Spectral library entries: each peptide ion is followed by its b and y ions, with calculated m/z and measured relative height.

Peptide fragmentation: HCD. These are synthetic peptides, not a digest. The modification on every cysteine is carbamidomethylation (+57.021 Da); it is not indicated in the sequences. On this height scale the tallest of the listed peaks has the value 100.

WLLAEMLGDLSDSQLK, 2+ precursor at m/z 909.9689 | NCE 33
147.113   14 [y1+]
260.197   11 [y2+]
300.171   99 [b2+]
388.255   6 [y3+]
413.255   30 [b3+]
475.287   42 [y4+]
484.292   7 [b4+]
590.314   18 [y5+]
613.334   9 [b5+]
677.346   33 [y6+]
744.375   13 [b6+]
790.430   37 [y7+]
857.459   3 [b7+]
905.457   20 [y8+]
962.479   100 [y9+]
1075.563   60 [y10+]
1206.604   50 [y11+]
1335.646   42 [y12+]
1406.683   51 [y13+]
1519.767   45 [y14+]
1632.851   4 [y15+]

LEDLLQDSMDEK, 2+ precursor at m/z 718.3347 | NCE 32
147.113   13 [y1+]
243.134   43 [b2+]
276.155   21 [y2+]
358.161   100 [b3+]
391.182   17 [y3+]
426.674   1 [y7++]
471.245   15 [b4+]
522.223   9 [y4+]
584.329   3 [b5+]
609.255   28 [y5+]
712.388   1 [b6+]
724.282   29 [y6+]
852.340   33 [y7+]
914.447   1 [b8+]
965.424   28 [y8+]
1078.509   10 [y9+]
1160.514   1 [b10+]
1193.535   33 [y10+]
1289.557   1 [b11+]
1322.578   5 [y11+]

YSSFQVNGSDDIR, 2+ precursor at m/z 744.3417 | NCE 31
175.119   100 [y1+]
251.103   26 [b2+]
288.203   100 [y2+]
338.135   9 [b3+]
403.230   19 [y3+]
485.203   1 [b4+]
575.778   2 [y10++]
605.289   1 [y5+]
662.310   26 [y6+]
712.330   6 [b6+]
776.353   85 [y7+]
826.373   1 [b7+]
875.422   59 [y8+]
970.427   2 [b9+]
1003.480   34 [y9+]
1150.549   6 [y10+]
1237.581   27 [y11+]
1313.564   2 [b12+]
1324.613   8 [y12+]

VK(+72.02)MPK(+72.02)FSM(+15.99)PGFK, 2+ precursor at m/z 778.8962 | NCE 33
147.113   11 [y1+]
294.181   5 [y2+]
300.192   100 [b2+]
351.203   2 [y3+]
431.232   13 [b3+]
448.255   29 [y4+]
563.784   31 [y9++]
595.291   4 [y5+]
629.304   8 [y10++]
682.323   7 [y6+]
829.391   13 [y7+]
1029.507   6 [y8+]
1126.560   53 [y9+]
1257.601   21 [y10+]

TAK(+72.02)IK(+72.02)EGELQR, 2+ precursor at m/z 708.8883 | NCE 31
173.092   13 [b2+]
175.119   47 [y1+]
303.178   9 [y2+]
366.188   1 [y6++]
373.208   83 [b3+]
408.229   1 [b6++]
416.262   12 [y3+]
466.246   5 [y7++]
486.292   13 [b4+]
501.261   1 [b8++]
522.788   3 [y8++]
545.304   4 [y4+]
602.326   42 [y5+]
622.846   13 [y9++]
658.364   2 [y10++]
686.408   2 [b5+]
731.368   48 [y6+]
931.484   100 [y7+]
1001.515   2 [b8+]
1044.568   70 [y8+]
1244.684   9 [y9+]
1315.722   1 [y10+]

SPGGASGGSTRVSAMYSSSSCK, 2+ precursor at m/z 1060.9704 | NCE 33
147.113   56 [y1+]
185.092   51 [b2+]
242.114   22 [b3+]
299.135   15 [b4+]
370.172   18 [b5+]
394.175   13 [y3+]
457.204   16 [b6+]
481.208   22 [y4+]
514.226   14 [b7+]
568.240   40 [y5+]
571.247   100 [b8+]
658.279   9 [b9+]